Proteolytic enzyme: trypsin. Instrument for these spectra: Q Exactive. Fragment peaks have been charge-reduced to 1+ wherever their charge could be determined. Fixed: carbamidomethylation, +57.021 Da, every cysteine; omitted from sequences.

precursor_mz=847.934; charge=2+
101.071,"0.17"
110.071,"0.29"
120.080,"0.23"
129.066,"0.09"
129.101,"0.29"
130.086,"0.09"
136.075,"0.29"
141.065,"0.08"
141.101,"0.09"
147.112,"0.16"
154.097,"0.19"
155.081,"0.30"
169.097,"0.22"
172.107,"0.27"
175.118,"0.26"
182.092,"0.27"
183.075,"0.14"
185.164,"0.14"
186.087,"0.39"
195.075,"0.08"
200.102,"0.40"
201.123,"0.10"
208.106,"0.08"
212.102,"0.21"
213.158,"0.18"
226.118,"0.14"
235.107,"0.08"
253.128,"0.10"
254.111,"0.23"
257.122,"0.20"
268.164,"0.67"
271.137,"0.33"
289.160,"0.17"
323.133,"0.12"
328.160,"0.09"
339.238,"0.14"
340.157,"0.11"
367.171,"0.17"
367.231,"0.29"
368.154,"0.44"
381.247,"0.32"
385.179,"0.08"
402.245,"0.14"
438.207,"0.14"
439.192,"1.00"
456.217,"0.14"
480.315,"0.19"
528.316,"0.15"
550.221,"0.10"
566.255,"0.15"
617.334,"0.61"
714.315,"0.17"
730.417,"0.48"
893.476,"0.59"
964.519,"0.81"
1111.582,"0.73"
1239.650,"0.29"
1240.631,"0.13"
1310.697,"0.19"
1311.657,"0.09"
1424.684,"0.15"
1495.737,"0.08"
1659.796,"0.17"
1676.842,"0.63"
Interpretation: QAANAQFAYLSQLNR
Estimated probability: 0.99
Lower-ranked matches: none close
PTMs: none
Bonds covered: 12 of 14
Matched peaks: 101.071 -> a(1), 120.080 -> imm. F, 136.075 -> imm. Y, 172.107 -> a(2), 175.118 -> y(1), 182.092 -> b(2)-H2O, 183.075 -> b(2)-NH3, 186.087 -> int AN, 200.102 -> b(2), 201.123 -> int LS, 235.107 -> int AY, 253.128 -> b(3)-H2O, 254.111 -> b(3)-NH3, 257.122 -> int AAN, 271.137 -> b(3), 289.160 -> y(2), 328.160 -> int AANA, 367.171 -> b(4)-H2O, 368.154 -> b(4)-NH3, 385.179 -> b(4), 402.245 -> y(3), 438.207 -> b(5)-H2O, 439.192 -> b(5)-NH3, 456.217 -> b(5), 617.334 -> y(5), 714.315 -> b(7)-NH3, 730.417 -> y(6), 893.476 -> y(7), 964.519 -> y(8), 1111.582 -> y(9), 1239.650 -> y(10), 1310.697 -> y(11), 1495.737 -> y(13)